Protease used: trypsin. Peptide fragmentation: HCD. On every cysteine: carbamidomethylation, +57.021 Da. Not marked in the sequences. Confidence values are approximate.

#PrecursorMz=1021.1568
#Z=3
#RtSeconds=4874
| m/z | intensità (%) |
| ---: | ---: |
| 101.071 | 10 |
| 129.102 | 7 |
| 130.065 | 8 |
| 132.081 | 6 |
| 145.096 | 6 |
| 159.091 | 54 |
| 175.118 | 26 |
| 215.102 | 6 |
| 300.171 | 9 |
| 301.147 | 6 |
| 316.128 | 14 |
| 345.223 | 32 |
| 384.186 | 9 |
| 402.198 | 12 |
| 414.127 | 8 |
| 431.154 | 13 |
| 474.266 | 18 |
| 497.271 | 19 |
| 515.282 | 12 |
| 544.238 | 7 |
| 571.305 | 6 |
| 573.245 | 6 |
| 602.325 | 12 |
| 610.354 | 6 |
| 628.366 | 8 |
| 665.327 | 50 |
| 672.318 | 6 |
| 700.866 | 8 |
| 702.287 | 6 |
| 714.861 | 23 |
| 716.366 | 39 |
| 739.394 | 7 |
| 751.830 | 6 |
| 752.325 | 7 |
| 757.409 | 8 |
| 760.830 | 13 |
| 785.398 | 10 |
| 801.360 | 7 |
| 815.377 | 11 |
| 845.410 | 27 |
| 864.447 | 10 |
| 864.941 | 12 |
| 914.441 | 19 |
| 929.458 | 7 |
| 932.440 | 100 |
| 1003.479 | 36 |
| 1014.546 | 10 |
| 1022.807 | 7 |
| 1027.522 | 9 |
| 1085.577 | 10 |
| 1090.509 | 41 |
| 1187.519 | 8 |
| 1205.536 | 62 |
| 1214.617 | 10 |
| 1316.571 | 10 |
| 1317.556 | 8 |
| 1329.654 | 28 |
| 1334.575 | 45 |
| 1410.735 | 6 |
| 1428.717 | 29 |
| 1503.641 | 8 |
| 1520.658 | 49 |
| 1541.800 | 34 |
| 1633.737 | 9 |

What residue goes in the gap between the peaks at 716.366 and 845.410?
The residue mass of glutamate (E) is 129.043, which matches the gap of 129.044.

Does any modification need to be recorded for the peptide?
No, none.

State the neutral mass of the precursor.
3060.449 Da [(m/z − 1.00728) × 3].

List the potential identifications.
* TAQTILEKEAEDVIWEDSASENQEGLR, confident, 99%

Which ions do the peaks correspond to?
101.071 immonium Q, 145.096 a2, 159.091 immonium W, 175.118 y1, 215.102 int DV, 300.171 int IW, 301.147 b3, 316.128 int WE, 345.223 y3, 384.186 b4-H2O, 402.198 b4, 431.154 int WED, 474.266 y4, 497.271 b5-H2O, 515.282 b5, 544.238 int IWED, 602.325 y5, 610.354 b6-H2O, 628.366 b6, 665.327 b12++, 714.861 b13++, 716.366 y6, 739.394 b7-H2O, 751.830 y13-H2O++, 752.325 y13-NH3++, 757.409 b7, 760.830 y13++, 845.410 y7, 864.447 b15++, 864.941 b15++ M+1, 932.440 y8, 1003.479 y9, 1014.546 b9, 1085.577 b10, 1090.509 y10, 1187.519 y11-H2O, 1205.536 y11, 1214.617 b11, 1316.571 y12-H2O, 1317.556 y12-NH3, 1329.654 b12, 1334.575 y12, 1428.717 b13, 1503.641 y13-NH3, 1520.658 y13, 1541.800 b14, 1633.737 y14